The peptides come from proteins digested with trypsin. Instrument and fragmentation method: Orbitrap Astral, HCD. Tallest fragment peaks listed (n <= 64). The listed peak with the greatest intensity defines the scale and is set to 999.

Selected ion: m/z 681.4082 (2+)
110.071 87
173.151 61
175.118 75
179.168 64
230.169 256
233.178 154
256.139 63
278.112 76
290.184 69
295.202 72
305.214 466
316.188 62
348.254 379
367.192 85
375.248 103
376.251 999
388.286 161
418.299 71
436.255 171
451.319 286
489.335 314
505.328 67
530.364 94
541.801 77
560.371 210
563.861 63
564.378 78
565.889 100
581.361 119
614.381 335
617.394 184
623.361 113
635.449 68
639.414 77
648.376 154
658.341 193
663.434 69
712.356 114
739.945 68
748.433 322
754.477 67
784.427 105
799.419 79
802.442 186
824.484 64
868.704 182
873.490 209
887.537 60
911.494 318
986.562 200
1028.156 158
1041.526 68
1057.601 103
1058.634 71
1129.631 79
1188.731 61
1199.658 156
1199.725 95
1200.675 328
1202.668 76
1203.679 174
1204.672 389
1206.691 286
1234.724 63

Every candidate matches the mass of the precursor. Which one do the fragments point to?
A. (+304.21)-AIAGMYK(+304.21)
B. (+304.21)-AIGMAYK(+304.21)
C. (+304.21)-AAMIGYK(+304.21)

(+304.21)-AIAGMYK(+304.21), choice A.

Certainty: near certain
Fragment annotation:
305.214 tag ion
348.254 a_1
376.251 b_1
451.319 y_1
489.335 b_2
560.371 b_3
614.381 y_2
617.394 b_4
748.433 b_5
784.427 y_4-H2O
802.442 y_4
911.494 b_6
986.562 y_6